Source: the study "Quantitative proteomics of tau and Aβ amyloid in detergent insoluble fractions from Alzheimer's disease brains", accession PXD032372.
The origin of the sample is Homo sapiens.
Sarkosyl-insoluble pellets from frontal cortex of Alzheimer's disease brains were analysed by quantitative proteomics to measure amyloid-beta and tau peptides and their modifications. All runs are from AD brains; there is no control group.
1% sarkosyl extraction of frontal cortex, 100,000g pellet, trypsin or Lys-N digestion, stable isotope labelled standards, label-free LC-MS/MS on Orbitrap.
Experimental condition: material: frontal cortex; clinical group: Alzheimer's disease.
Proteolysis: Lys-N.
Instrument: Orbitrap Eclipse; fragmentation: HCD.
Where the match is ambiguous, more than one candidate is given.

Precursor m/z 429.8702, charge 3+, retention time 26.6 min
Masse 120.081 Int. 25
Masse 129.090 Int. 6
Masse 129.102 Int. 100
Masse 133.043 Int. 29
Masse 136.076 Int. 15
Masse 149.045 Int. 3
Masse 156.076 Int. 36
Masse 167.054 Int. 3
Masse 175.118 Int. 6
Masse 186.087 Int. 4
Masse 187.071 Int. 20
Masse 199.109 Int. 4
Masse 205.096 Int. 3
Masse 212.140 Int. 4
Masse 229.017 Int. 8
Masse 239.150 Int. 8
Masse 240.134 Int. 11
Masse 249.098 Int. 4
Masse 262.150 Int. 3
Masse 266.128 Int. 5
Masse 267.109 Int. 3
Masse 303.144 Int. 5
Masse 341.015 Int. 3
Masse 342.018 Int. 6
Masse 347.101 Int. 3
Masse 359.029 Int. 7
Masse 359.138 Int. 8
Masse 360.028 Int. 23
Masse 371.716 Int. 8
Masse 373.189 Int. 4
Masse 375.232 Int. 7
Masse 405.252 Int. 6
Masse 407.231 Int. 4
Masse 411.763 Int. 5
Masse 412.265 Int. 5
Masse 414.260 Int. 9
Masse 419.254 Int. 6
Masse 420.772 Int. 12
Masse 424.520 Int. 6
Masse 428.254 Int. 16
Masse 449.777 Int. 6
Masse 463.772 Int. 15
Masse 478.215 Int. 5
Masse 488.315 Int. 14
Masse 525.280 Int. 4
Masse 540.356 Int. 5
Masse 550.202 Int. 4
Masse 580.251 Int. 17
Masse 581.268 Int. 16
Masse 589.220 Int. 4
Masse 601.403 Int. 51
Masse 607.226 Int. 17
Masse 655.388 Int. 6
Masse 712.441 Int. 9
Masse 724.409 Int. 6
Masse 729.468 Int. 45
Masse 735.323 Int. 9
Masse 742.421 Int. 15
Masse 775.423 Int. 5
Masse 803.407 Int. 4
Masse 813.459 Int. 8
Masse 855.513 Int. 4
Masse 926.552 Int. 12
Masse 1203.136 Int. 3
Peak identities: 120.08 -> imm. F | 133.04 -> imm. C(cam) | 136.08 -> imm. Y | 156.08 -> y1 | 303.14 -> y2 | 373.19 -> b4-NH3 | 550.20 -> y4 | 580.25 -> y10++ | 589.22 -> y5-H2O | 607.23 -> y5 | 735.32 -> y6
What it could be:
- KGFGYKGSC[Carbamidomethyl]FH | 99%
Mods: carbamidomethylation on C9
Monoisotopic mass: 1286.5866 Da
Precursor error: +1.7 ppm
Explained intensity: 23%
Backbone bonds with an ion: 6 of 10
Cleavage: one end was not made by the enzyme